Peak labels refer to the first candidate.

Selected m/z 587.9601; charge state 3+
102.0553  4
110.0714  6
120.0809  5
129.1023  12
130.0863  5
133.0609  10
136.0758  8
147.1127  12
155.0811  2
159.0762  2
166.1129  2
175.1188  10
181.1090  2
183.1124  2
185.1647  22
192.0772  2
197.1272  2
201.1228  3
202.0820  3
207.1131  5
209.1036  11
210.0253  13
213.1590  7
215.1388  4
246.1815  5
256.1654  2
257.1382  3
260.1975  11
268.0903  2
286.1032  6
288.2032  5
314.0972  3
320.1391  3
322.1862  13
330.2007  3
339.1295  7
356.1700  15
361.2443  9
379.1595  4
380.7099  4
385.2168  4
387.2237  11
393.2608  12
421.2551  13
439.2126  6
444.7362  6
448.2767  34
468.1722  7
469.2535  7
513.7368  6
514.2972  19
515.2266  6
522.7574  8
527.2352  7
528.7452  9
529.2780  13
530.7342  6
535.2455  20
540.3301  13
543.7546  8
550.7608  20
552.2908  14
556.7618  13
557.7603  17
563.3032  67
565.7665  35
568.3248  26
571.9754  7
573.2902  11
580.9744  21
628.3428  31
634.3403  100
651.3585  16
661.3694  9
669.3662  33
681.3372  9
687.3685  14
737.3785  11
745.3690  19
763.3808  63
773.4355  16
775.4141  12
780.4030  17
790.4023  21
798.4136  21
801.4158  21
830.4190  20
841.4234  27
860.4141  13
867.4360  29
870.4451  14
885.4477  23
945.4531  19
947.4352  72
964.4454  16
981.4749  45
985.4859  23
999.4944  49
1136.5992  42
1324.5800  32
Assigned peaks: 102.0553 = imm E; 110.0714 = imm H; 120.0809 = imm F; 129.1023 = y1-18; 130.0863 = y1-17; 147.1127 = y1; 181.1090 = AH-28 internal; 185.1647 = a2; 197.1272 = TL-18 internal; 202.0820 = SN internal; 209.1036 = AH internal; 213.1590 = b2; 215.1388 = TL internal; 260.1975 = y2; 322.1862 = LAH internal; 356.1700 = AHF internal; 361.2443 = y3; 393.2608 = a4; 421.2551 = b4; 439.2126 = y8^2; 448.2767 = y4; 469.2535 = LAHF internal; 515.2266 = HFTE internal; 540.3301 = a5; 563.3032 = y5; 568.3248 = b5; 634.3403 = y6; 651.3585 = b6-18; 669.3662 = b6; 745.3690 = y7-18; 763.3808 = y7; 780.4030 = b7-18; 798.4136 = b7; 867.4360 = b8-18; 885.4477 = b8; 947.4352 = y9-17; 964.4454 = y9; 981.4749 = b9-18; 999.4944 = b9; 1324.5800 = y12-17
Peptide: VLAHFTESNEADSTLK, 99%
PTMs: none
Precursor error: +0.2 ppm
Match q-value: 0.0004
Measured neutral mass: 1760.858 Da
Stretches of unproven order: V1-L2, A3-H4

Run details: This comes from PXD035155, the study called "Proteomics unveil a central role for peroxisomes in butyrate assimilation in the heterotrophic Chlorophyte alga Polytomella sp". Sample organism: Polytomella sp. SAG 198.80. Sample details: strain: SAG 198.80; material: cells; medium: HAP medium with acetate (1 gC/L); time: exponential growth phase. Proteins were digested with trypsin. Mass spectrometer: Q Exactive HF.